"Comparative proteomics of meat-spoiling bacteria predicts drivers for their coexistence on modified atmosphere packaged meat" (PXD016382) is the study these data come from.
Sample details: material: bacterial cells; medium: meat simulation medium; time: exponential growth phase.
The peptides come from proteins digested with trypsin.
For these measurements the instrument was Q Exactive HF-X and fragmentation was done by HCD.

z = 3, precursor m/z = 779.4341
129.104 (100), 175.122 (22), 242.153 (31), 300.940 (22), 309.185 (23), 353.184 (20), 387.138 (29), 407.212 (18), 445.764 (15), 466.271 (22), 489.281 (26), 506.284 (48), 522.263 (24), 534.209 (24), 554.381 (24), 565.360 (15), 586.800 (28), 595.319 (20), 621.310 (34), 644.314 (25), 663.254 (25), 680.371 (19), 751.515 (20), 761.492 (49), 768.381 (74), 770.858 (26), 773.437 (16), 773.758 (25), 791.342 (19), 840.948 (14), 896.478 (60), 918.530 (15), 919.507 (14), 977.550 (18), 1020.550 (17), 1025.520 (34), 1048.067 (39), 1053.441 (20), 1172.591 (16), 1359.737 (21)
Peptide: KILETAPHSPELTAENLTMIK
ID confidence: probable
Next best: n/a
Modified residues: none | Calculated monoisotopic mass: 2335.2457 Da | Bond coverage: 6 of 20 | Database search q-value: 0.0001 | Order not fixed by the main ion series: K1-I2, L3-A6, P7-H8, P10-L12, A14-K21
Peak identities:
129.104	y1-H2O
445.764	b8(2+)
489.281	b9(2+)
680.371	y12(2+)
773.437	parent-H2O(3+)
773.758	parent-NH3(3+)
840.948	y15(2+)
919.507	y8
977.550	b9
1020.550	y9
1048.067	y19(2+)
1359.737	y12